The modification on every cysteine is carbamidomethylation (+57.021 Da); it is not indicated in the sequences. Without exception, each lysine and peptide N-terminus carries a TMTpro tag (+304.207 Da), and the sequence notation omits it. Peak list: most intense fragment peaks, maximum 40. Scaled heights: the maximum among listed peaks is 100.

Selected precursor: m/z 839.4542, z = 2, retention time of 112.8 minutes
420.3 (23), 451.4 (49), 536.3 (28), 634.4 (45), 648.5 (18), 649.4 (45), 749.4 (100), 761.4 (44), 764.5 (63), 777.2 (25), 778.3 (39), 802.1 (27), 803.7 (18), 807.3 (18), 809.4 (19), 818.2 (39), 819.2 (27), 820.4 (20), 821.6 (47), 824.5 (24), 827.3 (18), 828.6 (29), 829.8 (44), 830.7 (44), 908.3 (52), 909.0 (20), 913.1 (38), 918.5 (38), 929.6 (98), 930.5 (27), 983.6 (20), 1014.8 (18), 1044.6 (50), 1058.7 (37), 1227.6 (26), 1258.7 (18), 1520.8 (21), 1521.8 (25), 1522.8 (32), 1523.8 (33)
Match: DVDN(+0.98)AYMIK (0.99)
PTMs: deamidation on N4
Formula: C62[13C]14H122N12[15N]4O23S
Organism: Homo sapiens
Peak identities: 420.3 (b(1)), 451.4 (y(1)), 634.4 (b(3)), 749.4 (b(4)), 820.4 (b(5)), 929.6 (y(5)), 930.5 (y(5) isotope), 983.6 (b(6)), 1044.6 (y(6)), 1227.6 (b(8)), 1258.7 (y(8))

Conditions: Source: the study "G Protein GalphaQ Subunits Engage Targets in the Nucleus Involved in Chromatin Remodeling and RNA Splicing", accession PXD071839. Taxon: Homo sapiens. The sample: strain: HEK293A; material: cells; extract: streptavidin pulldown of biotinylated proteins; multiplexed conditions: Galphaq(Q209L)-TurboID, Galphaq(wild type)-TurboID, TurboID-CaaX control. The proteins underwent trypsin digestion. Measured on Orbitrap Fusion (CID). Expect fragment mass errors of up to 0.5 m/z.